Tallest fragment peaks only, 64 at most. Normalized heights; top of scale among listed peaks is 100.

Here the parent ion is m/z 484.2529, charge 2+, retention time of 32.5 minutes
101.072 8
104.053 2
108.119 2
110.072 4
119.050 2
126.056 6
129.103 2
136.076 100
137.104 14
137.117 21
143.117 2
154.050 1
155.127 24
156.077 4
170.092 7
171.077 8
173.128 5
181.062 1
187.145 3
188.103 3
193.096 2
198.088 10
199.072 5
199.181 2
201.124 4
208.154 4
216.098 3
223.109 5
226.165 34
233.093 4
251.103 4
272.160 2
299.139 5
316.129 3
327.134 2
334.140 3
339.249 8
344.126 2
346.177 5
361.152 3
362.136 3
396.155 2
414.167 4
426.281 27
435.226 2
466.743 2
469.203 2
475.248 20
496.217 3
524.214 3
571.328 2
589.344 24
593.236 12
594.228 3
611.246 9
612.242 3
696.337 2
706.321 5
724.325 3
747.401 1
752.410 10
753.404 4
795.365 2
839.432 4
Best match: QSYYSIAK(+8.01)
Reliability: 99%
PTMs: a heavy SILAC label on K8 | Molecular formula: C38[13C]6H66N8[15N]2O14 | Monoisotopic mass: 966.4902 Da | Share of listed intensity explained: 77% | Bond coverage: 7 of 7 | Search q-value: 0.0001 | Source protein: Cullin-associated NEDD8-dissociated protein 1 (CAND1, Q86VP6) | Taxon: Homo sapiens
Matched peaks:
155.13  y(1) +K(+8.01)
226.17  y(2) +A
339.25  y(3) +I
426.28  y(4) +S
589.34  y(5) +Y
752.41  y(6) +Y
839.43  y(7) +S
216.10  b(2) +QS
137.12  y(1)-H2O
208.15  y(2)-H2O
571.33  y(5)-H2O
198.09  b(2)-H2O
199.07  b(2)-NH3
361.15  b(3)-H2O
362.14  b(3)-NH3
524.21  b(4)-H2O
611.25  b(5)-H2O
724.33  b(6)-H2O
795.37  b(7)-H2O
101.07  a(1)
188.10  a(2)
475.25  parent-H2O²⁺
173.13  int(SI-CO)
201.12  int(SI)
223.11  int(SY-CO)
233.09  int(SY-H2O)
251.10  int(SY)
272.16  int(SIA)
299.14  int(YY-CO)
327.13  int(YY)
396.16  int(SYY-H2O)
414.17  int(SYY)
435.23  int(YSIA)
136.08  immonium Y

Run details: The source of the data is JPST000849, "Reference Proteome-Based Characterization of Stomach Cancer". Derived from Homo sapiens. Sample conditions: strain: MKN-74; material: cells; health: stomach cancer; fraction: fraction 7. enzyme=trypsin. MS instrument: Q Exactive | fragmentation: HCD.